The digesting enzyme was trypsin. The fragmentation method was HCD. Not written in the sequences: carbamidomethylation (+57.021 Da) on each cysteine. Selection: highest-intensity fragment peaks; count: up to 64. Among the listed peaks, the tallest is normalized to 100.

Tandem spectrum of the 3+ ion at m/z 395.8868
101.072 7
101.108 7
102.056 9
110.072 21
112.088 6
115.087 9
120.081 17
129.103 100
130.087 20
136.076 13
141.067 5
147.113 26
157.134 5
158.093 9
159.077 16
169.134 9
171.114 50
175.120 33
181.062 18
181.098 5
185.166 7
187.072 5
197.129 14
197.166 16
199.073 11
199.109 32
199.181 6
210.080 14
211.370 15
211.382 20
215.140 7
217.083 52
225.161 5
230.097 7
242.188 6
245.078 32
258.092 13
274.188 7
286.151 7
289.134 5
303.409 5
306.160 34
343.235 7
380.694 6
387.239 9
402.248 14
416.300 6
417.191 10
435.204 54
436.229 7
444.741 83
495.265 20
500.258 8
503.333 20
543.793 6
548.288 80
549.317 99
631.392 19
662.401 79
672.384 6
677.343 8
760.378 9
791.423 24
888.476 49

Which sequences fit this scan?
VPTPCQSLRK
Chance of being right: 99%
Next best: none

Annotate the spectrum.
101.072 (imm. Q); 101.108 (imm. K); 112.088 (imm. R-NH3); 129.103 (y1-H2O); 130.087 (y1-NH3); 147.113 (y1); 169.134 (a2); 197.129 (b2); 416.300 (y3); 436.229 (y7-NH3++); 444.741 (y7++); 495.265 (y8++); 503.333 (y4); 543.793 (y9++); 631.392 (y5); 791.423 (y6); 888.476 (y7)

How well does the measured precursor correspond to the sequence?
Calculated m/z: 395.8851; error: +4.2 ppm.